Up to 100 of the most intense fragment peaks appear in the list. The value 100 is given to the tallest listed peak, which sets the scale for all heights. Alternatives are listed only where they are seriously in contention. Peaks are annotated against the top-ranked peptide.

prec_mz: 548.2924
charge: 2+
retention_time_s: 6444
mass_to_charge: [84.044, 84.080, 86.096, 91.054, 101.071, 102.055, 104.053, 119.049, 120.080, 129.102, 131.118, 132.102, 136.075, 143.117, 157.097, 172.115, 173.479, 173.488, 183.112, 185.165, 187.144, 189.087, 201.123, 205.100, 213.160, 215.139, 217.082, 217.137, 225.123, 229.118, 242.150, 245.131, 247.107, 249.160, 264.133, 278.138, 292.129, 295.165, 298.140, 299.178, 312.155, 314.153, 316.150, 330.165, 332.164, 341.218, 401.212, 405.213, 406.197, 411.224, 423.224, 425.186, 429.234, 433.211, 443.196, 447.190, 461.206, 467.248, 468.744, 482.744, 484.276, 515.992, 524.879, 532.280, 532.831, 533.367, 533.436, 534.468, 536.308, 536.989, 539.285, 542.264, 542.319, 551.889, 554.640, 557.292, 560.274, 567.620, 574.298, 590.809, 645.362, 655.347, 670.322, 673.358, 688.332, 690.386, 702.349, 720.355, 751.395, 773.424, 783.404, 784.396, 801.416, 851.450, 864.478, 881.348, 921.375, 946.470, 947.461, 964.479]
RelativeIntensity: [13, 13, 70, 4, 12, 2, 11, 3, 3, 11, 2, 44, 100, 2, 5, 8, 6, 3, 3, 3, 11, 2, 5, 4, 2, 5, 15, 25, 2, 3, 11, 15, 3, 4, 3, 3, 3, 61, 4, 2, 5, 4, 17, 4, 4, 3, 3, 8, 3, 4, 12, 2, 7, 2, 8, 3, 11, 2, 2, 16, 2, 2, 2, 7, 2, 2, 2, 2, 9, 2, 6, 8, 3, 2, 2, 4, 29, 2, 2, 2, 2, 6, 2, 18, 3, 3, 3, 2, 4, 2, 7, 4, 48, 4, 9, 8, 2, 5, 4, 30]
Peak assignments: [(132.102, "y(1)"), (295.165, "y(2)"), (423.224, "y(3)"), (536.308, "y(4)"), (851.450, "y(7)"), (245.131, "b(2)"), (332.164, "b(3)"), (461.206, "b(4)"), (560.274, "b(5)"), (673.358, "b(6)"), (801.416, "b(7)"), (964.479, "b(8)"), (405.213, "y(3)-H2O"), (406.197, "y(3)-NH3"), (314.153, "b(3)-H2O"), (443.196, "b(4)-H2O"), (542.264, "b(5)-H2O"), (655.347, "b(6)-H2O"), (783.404, "b(7)-H2O"), (784.396, "b(7)-NH3"), (946.470, "b(8)-H2O"), (947.461, "b(8)-NH3"), (217.137, "a(2)"), (433.211, "a(4)"), (532.280, "a(5)"), (645.362, "a(6)"), (773.424, "a(7)"), (539.285, "prec-H2O^2"), (183.112, "int(LS-H2O)"), (185.165, "int(VL-CO)"), (189.087, "int(SE-CO)"), (201.123, "int(LS)"), (213.160, "int(VL)"), (217.082, "int(SE)"), (229.118, "int(EV)"), (242.150, "int(LQ)"), (264.133, "int(QY-CO)"), (292.129, "int(QY)"), (298.140, "int(SEV-H2O)"), (312.155, "int(LSE-H2O)"), (316.150, "int(SEV)"), (330.165, "int(LSE)"), (341.218, "int(VLQ)"), (429.234, "int(LSEV)"), (84.044, "imm. E-H2O"), (86.096, "imm. L/I"), (101.071, "imm. Q"), (102.055, "imm. E"), (104.053, "imm. M"), (136.075, "imm. Y")]
Potential peptides:
#1 MLSEVLQYI (confidence 99%)
PTMs: none | Chemical formula: C50H82N10O15S | Calculated monoisotopic mass: 1094.5682 Da | Precursor mass error: +1.9 ppm | Matched intensity: 78% | Bonds covered: 7 of 8 | Source protein: Transcriptional adapter 2-alpha (TADA2A, O75478) | Neutral mass: 1094.570 Da | Residues whose order the peaks leave open: M1-L2

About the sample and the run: Source species: Homo sapiens. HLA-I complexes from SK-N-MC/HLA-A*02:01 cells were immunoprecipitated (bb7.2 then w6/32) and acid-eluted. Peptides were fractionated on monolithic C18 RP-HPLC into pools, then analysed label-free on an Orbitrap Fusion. Take into account that no protease digestion was applied to these peptides. Precursors were fragmented using HCD; instrument: Orbitrap Fusion.